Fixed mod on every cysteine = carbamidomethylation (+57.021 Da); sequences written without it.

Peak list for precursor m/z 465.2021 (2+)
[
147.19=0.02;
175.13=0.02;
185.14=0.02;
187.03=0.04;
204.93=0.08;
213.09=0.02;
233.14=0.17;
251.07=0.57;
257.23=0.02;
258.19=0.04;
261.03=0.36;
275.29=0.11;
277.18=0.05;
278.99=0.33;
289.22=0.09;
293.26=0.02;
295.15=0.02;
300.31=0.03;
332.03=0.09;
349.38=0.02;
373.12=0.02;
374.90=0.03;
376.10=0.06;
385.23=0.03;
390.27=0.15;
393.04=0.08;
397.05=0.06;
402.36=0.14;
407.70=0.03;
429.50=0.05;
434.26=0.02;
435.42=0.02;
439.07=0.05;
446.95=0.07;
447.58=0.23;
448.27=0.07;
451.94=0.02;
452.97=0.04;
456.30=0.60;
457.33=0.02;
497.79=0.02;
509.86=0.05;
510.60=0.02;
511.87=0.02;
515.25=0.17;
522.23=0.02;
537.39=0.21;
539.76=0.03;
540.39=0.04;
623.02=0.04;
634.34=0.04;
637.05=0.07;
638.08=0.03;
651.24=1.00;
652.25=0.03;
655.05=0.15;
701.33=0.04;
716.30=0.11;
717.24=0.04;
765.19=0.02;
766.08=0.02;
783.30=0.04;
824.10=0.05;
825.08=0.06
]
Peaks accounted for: 147.19: y1 +K | 275.29: y2 +Q | 390.27: y3 +D | 537.39: y4 +F | 651.24: y5 +N | 407.70: y6 2+ +Y | 278.99: b2 +DY | 393.04: b3 +N | 655.05: b5 +FD | 783.30: b6 +Q | 261.03: b2-H2O | 376.10: b3-NH3 | 637.05: b5-H2O | 251.07: a2 | 456.30: parent-H2O 2+ | 652.25: y5 isotope
Best candidate: DYNFDQK
How sure: 0.99
Molecular formula: C41H56N10O15; Error: -3.2 ppm; Matched intensity: 61%; Cleavages seen: 6 of 6; Precursor neutral mass: 928.390 Da; Residues whose order the peaks leave open: none

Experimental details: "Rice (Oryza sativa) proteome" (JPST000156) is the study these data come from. This one is from Oryza sativa. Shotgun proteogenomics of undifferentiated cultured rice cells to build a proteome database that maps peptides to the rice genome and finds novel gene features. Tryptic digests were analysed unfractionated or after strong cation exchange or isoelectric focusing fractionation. Sample details: material: undifferentiated cultured cells; extract: tryptic digest; fraction: IEF fraction 1. The digestion used trypsin. Acquired on LTQ Orbitrap. Fragments were measured at unit resolution, so match them within 0.5 m/z.